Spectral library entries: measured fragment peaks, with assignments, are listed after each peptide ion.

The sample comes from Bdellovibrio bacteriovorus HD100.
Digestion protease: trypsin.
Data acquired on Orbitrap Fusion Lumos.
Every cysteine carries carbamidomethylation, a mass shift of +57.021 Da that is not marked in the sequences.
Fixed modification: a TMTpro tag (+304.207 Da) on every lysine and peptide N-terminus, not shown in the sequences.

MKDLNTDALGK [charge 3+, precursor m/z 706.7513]
#1 226.814 29
#2 226.830 24
#3 230.170 35
#4 232.176 10
#5 305.214 24 "cleaved tag"
#6 388.286 10
#7 404.281 16
#8 436.255 19 "b1"
#9 451.319 33 "y1"
#10 491.794 37
#11 492.295 58 "b3^2"
#12 507.338 20
#13 508.341 77 "y2"
#14 548.336 9
#15 548.837 12 "b4^2"
#16 591.860 7
#17 605.355 13
#18 605.859 25 "b5^2"
#19 620.422 13
#20 621.425 37 "y3"
#21 655.878 8
#22 656.379 11 "b6^2"
#23 691.460 14
#24 692.461 58 "y4"
#25 696.934 9
#26 700.745 23 "p-H2O^3"
#27 713.392 52
#28 713.896 84 "b7^2"
#29 748.912 34
#30 749.412 48 "b8^2"
#31 805.449 9
#32 805.956 17 "b9^2"
#33 807.485 20 "y5"
#34 822.444 10
#35 825.457 8 "b10-H2O^2"
#36 828.461 8
#37 841.496 7
#38 908.534 20 "y6"
#39 978.554 63
#40 979.056 88
#41 980.055 100
#42 1022.578 14 "y7"
#43 1135.660 26 "y8"
#44 1165.614 8
#45 1166.622 15
#46 1249.757 12
#47 1253.766 12
#48 1255.766 14
#49 1265.643 13
#50 1267.644 10
#51 1268.661 13
#52 1271.659 10
#53 1426.781 13 "b7"
#54 1497.821 7 "b8"
#55 1789.964 7
#56 1794.953 9
#57 1795.969 34
#58 1797.976 13
#59 1798.949 8
#60 1799.967 24
#61 1801.980 21
#62 1803.982 13
#63 1805.999 16
#64 1807.997 22
Match confidence: very high